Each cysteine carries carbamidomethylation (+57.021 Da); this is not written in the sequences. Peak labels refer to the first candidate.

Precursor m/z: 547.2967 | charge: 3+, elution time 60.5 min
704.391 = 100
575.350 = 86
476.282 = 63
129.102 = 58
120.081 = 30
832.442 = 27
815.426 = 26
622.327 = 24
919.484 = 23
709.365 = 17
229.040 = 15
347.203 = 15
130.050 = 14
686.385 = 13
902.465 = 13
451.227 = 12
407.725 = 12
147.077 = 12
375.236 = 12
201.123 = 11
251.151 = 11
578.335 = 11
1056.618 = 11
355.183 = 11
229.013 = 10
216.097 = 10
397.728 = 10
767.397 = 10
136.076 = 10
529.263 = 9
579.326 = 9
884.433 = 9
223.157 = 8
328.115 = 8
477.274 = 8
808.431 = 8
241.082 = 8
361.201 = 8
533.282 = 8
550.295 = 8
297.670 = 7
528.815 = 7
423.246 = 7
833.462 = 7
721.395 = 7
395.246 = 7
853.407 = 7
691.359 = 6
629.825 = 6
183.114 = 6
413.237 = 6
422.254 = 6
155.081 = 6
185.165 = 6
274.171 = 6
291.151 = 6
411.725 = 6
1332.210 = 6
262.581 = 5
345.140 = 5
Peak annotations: 201.123 -> y2-H2O; 216.097 -> int. SQ; 223.157 -> int. HI-CO; 251.151 -> int. HI; 345.140 -> int. SQE; 361.201 -> b6²⁺; 375.236 -> y3; 407.725 -> y7-H2O²⁺; 413.237 -> int. IAEV; 422.254 -> b3; 451.227 -> int. HIAE; 476.282 -> y4; 575.350 -> y5; 622.327 -> b5; 686.385 -> y6-H2O; 704.391 -> y6; 721.395 -> b6; 808.431 -> b7; 815.426 -> y7-NH3; 832.442 -> y7; 902.465 -> y8-NH3; 919.484 -> y8
Proposed sequence: (carb)-KHIAEVSQEVTRSL
Conf.: low, 40%
Alternative assignments: K(carb)HIAEVSQEVTRSL - very low, 20%

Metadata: Source species: Homo sapiens. The digestion used Lys-N. MS2 spectra: HCD, acquired on Orbitrap Eclipse.